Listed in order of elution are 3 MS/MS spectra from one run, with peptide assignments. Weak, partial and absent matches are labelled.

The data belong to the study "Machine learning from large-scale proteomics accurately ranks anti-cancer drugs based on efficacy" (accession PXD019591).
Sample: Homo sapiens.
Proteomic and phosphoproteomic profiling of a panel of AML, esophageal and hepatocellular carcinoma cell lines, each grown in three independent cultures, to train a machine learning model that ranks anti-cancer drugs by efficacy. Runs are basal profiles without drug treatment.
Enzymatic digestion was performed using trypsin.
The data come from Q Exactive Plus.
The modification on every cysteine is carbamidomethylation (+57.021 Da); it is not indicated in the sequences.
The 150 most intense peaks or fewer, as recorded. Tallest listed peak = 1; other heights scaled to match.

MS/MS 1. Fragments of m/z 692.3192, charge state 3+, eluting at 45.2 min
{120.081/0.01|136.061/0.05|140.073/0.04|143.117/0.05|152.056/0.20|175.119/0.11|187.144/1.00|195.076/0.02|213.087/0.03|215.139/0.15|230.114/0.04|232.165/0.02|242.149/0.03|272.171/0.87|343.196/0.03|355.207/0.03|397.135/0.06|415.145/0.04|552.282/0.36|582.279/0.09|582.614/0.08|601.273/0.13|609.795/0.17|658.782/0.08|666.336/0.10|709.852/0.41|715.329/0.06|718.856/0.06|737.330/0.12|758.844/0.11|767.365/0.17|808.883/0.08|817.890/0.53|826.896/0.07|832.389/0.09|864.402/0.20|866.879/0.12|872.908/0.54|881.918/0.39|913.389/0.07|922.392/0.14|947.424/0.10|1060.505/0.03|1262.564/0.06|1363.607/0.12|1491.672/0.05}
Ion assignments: F immonium (120.081) | y1 (175.119) | a2 (187.144) | b2 (215.139) | int QT (230.114) | int LQ (242.149) | y2 (272.171) | b3 (343.196) | y3-H3PO4 (355.207) | y9-H3PO4++ (552.282) | y9++ (601.273) | y10-H3PO4++ (609.795) | y10++ (658.782) | y11-H3PO4++ (666.336) | y12-H3PO4++ (709.852) | y11++ (715.329) | y12++ (758.844) | y13-H3PO4++ (767.365) | y14-H3PO4++ (817.890) | y14++ (866.879) | y15-H3PO4++ (881.918) | y15-NH3++ (922.392)
ID: TLQTDSIDSFETQRT(ph)PR 0.85; else TLQTDSIDS(ph)FETQRTPR 0.10
PTMs: phosphorylation on T15
Molecular formula: C83H136N25O35P
Taxon: Homo sapiens

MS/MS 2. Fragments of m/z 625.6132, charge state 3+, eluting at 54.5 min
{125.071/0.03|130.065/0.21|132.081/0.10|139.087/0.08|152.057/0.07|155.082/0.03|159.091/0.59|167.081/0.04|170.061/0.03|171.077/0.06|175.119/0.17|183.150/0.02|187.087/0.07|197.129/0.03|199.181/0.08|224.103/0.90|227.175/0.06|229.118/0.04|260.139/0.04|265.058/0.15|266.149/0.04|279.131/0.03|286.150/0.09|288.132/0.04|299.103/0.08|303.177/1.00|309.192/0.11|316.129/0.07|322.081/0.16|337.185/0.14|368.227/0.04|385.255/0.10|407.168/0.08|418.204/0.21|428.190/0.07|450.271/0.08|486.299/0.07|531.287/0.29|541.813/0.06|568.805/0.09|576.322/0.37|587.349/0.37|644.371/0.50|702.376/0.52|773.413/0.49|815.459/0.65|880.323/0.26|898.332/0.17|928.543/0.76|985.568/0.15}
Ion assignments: W immonium (159.091) | y1 (175.119) | y4++ (266.149) | y2-NH3 (286.150) | y2 (303.177) | y3 (418.204) | b4-H3PO4 (428.190) | y4 (531.287) | y5 (644.371) | y6 (773.413) | b8-H2O (898.332)
ID: DRSS(ph)TTSTWELLDQR 0.30; else DRS(ph)STTSTWELLDQR 0.25; else DRSSTTS(ph)TWELLDQR 0.15; else DRSST(ph)TSTWELLDQR 0.15
Taxon: Homo sapiens

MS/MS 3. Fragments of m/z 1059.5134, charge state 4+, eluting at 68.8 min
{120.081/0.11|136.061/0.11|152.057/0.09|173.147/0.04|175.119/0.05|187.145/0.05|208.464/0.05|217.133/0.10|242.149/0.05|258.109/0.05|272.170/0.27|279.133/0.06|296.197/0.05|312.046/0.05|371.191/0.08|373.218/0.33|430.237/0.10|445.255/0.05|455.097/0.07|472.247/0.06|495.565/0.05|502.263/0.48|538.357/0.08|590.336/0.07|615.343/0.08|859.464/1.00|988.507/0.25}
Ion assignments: F immonium (120.081) | y1 (175.119) | int IQ (242.149) | int QE (258.109) | y2 (272.170) | b3-H2O (296.197) | int IQE (371.191) | y3 (373.218) | y7++ (430.237) | y4 (502.263) | y5 (615.343) | y7 (859.464) | y8 (988.507)
ID: VTIQELTAPLLTTAQAKPGETQEEETNS(ph)GEEPFIETPR 0.15; else VT(ph)IQELTAPLLTTAQAKPGETQEEETNSGEEPFIETPR 0.10; else VTIQELT(ph)APLLTTAQAKPGETQEEETNSGEEPFIETPR 0.05; else VTIQELTAPLLTTAQAKPGETQEEET(ph)NSGEEPFIETPR 0.05